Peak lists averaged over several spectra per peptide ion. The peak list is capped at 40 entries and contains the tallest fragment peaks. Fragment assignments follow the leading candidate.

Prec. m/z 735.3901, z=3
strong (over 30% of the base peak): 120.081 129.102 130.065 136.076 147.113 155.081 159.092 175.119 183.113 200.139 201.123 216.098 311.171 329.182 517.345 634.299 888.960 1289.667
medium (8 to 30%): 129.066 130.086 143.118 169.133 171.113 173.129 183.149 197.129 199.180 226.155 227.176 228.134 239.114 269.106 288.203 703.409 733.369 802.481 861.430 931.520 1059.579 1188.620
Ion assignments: 175.12 (y1+ +R), 517.35 (y4+ +LTK), 703.41 (y6+ +AD), 802.48 (y7+ +V), 931.52 (y8+ +E), 1059.58 (y9+ +Q), 1188.62 (y10+ +E), 1289.67 (y11+ +T), 888.96 (y16++), 201.12 (b2+ +LS), 329.18 (b3+ +Q), 183.11 (b2-H2O+), 311.17 (b3-H2O+), 173.13 (a2+), 143.12 (int. VA-CO), 155.08 (int. PG), 169.13 (int. VP-CO), 171.11 (int. VA), 197.13 (int. VP), 200.14 (int. QV-CO), 216.10 (int. SQ), 228.13 (int. QV), 120.08 (F immonium)
Putative IDs: {"LSQVPGVSFTEQEVADLTKR": "99%"}
Elemental formula: C96H158N26O33
Monoisotopic mass: 2203.1485 Da
Intensity explained: 63%

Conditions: This one is from Escherichia coli. The experiment used HCD for fragmentation.